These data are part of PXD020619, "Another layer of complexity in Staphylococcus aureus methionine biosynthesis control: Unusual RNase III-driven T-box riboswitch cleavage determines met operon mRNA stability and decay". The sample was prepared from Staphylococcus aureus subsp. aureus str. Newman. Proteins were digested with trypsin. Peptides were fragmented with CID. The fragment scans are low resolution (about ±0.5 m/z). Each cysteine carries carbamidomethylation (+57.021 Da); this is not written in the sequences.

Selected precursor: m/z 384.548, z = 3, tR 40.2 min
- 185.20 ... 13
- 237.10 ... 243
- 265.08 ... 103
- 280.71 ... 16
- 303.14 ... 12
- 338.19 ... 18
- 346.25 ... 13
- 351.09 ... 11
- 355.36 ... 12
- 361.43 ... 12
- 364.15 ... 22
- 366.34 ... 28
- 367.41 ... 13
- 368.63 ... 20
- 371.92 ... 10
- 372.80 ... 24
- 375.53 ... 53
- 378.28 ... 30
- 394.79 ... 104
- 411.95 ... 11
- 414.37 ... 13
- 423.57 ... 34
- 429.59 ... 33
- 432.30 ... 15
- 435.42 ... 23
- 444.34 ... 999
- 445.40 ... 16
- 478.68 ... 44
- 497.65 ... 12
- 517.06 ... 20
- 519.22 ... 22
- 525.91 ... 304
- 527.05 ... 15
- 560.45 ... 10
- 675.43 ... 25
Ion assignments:
mz,ion
675.43,y6
394.79,y7^2+ +L
444.34,y8^2+ +V
525.91,y9^2+ +Y
265.08,b2 +TY
364.15,b3 +V
435.42,y8-H2O^2+
237.10,a2
Match: TYVLDKEGVK
Reliability: 0.99
Modified residues: none
Monoisotopic mass: 1150.6234 Da
Explained intensity: 77%
Cleavages seen: 4 of 9
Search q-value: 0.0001
Protein: Glucokinase (glk, A0A0H3K8S3)
Position in protein: 319-328
Organism: Staphylococcus aureus
Measured neutral mass: 1150.622 Da